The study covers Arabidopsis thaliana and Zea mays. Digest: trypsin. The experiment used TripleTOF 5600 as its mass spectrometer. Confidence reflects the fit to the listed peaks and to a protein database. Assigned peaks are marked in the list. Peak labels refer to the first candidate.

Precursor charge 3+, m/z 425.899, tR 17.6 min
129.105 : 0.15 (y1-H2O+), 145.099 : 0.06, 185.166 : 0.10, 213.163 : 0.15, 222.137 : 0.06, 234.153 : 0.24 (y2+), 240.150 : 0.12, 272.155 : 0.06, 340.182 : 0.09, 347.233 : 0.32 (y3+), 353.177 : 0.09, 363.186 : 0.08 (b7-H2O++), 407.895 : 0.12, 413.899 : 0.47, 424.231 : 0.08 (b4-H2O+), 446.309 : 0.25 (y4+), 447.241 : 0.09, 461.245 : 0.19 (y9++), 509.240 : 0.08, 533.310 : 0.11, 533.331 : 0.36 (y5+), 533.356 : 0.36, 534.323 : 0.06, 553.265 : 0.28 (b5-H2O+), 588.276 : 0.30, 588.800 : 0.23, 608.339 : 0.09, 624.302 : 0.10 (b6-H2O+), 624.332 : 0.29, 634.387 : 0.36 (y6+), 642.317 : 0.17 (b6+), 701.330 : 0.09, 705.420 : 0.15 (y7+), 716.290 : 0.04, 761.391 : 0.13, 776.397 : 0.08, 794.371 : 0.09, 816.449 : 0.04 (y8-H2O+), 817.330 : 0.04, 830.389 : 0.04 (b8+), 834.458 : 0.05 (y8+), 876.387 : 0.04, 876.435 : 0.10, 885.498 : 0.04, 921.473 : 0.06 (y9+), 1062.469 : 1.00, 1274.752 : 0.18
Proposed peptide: EKPSEATSVISK, 0.99
Mods: none; Explained intensity: 38%; Backbone bonds with an ion: 8 of 11; Order not shown by the fragments: E1-P3, S11-K12